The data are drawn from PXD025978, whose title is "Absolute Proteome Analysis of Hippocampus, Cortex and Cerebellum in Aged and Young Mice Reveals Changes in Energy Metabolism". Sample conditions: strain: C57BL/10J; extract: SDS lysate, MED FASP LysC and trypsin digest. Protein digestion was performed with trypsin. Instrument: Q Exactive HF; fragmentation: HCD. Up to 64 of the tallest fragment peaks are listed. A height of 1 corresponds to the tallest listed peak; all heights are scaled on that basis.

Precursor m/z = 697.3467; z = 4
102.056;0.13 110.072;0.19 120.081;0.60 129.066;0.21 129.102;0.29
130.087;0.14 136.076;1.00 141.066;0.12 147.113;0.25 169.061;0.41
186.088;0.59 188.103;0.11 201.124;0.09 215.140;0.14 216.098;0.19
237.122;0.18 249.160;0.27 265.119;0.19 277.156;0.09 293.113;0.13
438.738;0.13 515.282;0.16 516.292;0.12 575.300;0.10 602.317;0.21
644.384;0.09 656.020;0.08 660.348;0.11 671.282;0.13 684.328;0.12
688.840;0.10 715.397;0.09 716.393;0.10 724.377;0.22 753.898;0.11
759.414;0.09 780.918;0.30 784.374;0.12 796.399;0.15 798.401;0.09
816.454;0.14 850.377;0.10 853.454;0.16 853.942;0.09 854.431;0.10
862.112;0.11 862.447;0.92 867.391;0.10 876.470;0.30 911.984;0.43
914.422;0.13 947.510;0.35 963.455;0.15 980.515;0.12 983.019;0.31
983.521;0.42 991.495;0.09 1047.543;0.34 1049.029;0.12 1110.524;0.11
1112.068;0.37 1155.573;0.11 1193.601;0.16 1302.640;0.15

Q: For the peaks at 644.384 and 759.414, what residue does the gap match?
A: Delta = 115.030; match: aspartate (D) (residue mass 115.027).

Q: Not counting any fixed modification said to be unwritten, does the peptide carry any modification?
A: None to report.

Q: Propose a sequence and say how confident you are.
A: GQNTYEEAAVYIQRQFEDLNRNK (secure)

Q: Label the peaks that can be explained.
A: 102.056 is imm(E) | 120.081 is imm(F) | 129.102 is y1-H2O | 130.087 is y1-NH3 | 136.076 is imm(Y) | 147.113 is y1 | 169.061 is b2-NH3 | 186.088 is b2 | 188.103 is internal NT-CO | 216.098 is internal NT | 237.122 is internal TY-CO | 265.119 is internal TY | 293.113 is internal YE | 575.300 is y13+++ | 644.384 is y5 | 660.348 is y10++ | 724.377 is y11++ | 759.414 is y6 | 780.918 is y12++ | 853.454 is y13-H2O++ | 853.942 is y13-NH3++ | 862.447 is y13++ | 911.984 is y14++ | 947.510 is y15++ | 983.019 is y16++ | 983.521 is y16++ 13C | 1047.543 is y17++ | 1112.068 is y18++ | 1193.601 is y19++
Probable co-eluting peptide: LYGADGLVFGALTEDGHIDK (3+, m/z 697.68): 277.156 is b2 | 684.328 is y6 | 914.422 is y8 | 1155.573 is y11 | 1302.640 is y12